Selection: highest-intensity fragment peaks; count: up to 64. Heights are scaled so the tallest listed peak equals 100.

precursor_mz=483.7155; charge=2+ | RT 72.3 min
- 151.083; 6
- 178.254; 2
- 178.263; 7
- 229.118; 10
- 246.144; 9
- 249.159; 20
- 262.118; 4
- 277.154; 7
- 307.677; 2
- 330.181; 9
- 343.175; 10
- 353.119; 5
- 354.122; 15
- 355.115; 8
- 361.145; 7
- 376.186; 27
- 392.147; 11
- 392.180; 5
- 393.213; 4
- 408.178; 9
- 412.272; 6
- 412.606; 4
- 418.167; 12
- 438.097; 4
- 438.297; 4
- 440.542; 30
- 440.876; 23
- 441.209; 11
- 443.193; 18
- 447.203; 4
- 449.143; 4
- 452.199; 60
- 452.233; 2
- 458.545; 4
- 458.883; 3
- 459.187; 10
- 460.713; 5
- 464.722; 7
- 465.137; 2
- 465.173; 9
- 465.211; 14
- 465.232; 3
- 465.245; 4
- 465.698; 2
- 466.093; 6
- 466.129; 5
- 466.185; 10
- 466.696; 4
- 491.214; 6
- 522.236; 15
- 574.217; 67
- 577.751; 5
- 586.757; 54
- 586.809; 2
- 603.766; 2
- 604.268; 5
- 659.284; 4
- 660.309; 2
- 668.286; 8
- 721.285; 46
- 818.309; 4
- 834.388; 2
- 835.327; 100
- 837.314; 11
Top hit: M(+15.99)PDVDFNL
Posterior probability: 95%
Next best: none in contention
Modified residues: oxidation on M1
Chemical formula: C42H63N9O15S
Calculated monoisotopic mass: 965.4164 Da
Precursor mass error: +0.0 ppm
Matched intensity: 36%
Measured neutral mass: 965.416 Da
Ions assigned:
* 835.33 = b_7
* 574.22 = b_5
* 721.29 = b_6
* 376.19 = y_3-NH3
* 229.12 = y_2-NH3
* 459.19 = b_4
* 246.14 = y_2
* 491.21 = y_4-NH3
* 818.31 = b_7-NH3
* 393.21 = y_3

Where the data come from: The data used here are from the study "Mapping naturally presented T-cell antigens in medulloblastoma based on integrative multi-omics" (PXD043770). The origin of the sample is Homo sapiens. Prep note: protease digestion skipped. Fragmentation was carried out by CID, with Orbitrap Fusion Lumos as the instrument.